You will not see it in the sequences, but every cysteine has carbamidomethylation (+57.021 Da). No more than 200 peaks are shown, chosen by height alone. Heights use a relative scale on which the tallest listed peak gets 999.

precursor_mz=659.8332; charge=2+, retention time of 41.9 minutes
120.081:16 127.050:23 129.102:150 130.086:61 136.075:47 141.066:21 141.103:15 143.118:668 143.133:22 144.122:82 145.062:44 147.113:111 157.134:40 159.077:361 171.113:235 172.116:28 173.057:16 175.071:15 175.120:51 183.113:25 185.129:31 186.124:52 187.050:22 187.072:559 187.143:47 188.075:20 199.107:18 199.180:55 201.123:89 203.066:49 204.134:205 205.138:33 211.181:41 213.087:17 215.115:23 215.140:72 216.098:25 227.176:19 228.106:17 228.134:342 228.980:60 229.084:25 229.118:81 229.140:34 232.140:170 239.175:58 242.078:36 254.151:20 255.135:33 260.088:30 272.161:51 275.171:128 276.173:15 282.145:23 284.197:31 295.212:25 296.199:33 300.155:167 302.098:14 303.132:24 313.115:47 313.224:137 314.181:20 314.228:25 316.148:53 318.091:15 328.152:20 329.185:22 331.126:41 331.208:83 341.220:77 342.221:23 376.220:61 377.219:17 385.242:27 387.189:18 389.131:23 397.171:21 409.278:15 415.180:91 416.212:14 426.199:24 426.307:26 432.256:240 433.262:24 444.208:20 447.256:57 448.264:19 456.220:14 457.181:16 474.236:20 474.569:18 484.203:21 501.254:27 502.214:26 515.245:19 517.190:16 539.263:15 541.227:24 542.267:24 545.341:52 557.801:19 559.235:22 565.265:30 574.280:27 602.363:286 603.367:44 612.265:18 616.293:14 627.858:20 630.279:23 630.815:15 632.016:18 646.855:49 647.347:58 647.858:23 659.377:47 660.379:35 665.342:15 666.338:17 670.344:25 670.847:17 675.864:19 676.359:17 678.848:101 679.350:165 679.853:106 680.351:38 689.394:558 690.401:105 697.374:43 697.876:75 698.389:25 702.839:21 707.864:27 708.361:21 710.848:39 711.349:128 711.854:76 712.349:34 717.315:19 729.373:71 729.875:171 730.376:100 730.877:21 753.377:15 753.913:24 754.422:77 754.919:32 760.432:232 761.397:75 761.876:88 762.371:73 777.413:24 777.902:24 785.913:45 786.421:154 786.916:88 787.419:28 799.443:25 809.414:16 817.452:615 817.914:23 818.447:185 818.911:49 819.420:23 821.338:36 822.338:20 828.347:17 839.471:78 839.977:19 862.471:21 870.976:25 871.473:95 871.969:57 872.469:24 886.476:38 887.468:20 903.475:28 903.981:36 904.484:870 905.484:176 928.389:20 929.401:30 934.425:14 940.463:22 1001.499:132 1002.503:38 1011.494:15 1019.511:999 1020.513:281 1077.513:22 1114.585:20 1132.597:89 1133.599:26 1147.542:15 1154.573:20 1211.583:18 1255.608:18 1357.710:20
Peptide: DALDSGASGITVGR
Probability correct: 99%
Modifications: none | Calculated mass: 1317.6525 Da | Precursor error: -0.5 ppm | Neutral mass: 1317.652 Da | Order taken from the database: D1-A2
Fragment matches:
- 127.050: int(SG-H2O)
- 143.118: int(GI-CO)
- 144.122: int(GI-CO) iso1
- 145.062: int(SG)
- 157.134: int(AL-CO)
- 159.077: a(2)
- 171.113: int(GI)
- 172.116: int(GI) iso1
- 175.071: int(DS-CO)
- 175.120: y(1)
- 183.113: int(TV-H2O)
- 185.129: int(AL)
- 187.072: b(2)
- 187.143: int(IT-CO)
- 188.075: b(2) iso1
- 201.123: int(TV)
- 203.066: int(DS)
- 215.115: y(2)-NH3
- 215.140: int(IT)
- 216.098: int(SGA)
- 229.118: int(LD)
- 232.140: y(2)
- 242.078: int(DSG-H2O)
- 260.088: int(DSG)
- 272.161: a(3)
- 282.145: b(3)-H2O
- 300.155: b(3)
- 303.132: int(SGAS)
- 314.181: y(3)-NH3
- 316.148: int(LDS)
- 329.185: int(ASGI)
- 331.126: int(DSGA)
- 331.208: y(3)
- 387.189: a(4)
- 397.171: b(4)-H2O
- 415.180: b(4)
- 432.256: y(4)
- 433.262: y(4) iso1
- 484.203: b(5)-H2O
- 501.254: y(11)-H2O²⁺
- 502.214: b(5)
- 541.227: b(6)-H2O
- 545.341: y(5)
- 557.801: y(12)-H2O²⁺
- 559.235: b(6)
- 602.363: y(6)
- 603.367: y(6) iso1
- 612.265: b(7)-H2O
- 630.279: b(7)
- 689.394: y(7)
- 690.401: y(7) iso1
- 760.432: y(8)
- 799.443: y(9)-H2O
- 817.452: y(9)
- 886.476: y(10)-H2O
- 904.484: y(10)
- 905.484: y(10) iso1
- 1001.499: y(11)-H2O
- 1002.503: y(11)-H2O iso1
- 1019.511: y(11)
- 1020.513: y(11) iso1
- 1114.585: y(12)-H2O
- 1132.597: y(12)
- 1133.599: y(12) iso1

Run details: The sample: organism: Metallosphaera javensis and Candidatus Micrarchaeota ARM-1; material: whole cells; treatment: co-culture with symbiont ARM-1. The protease here was trypsin. Note that the data were acquired on Orbitrap Exploris 480 with HCD fragmentation.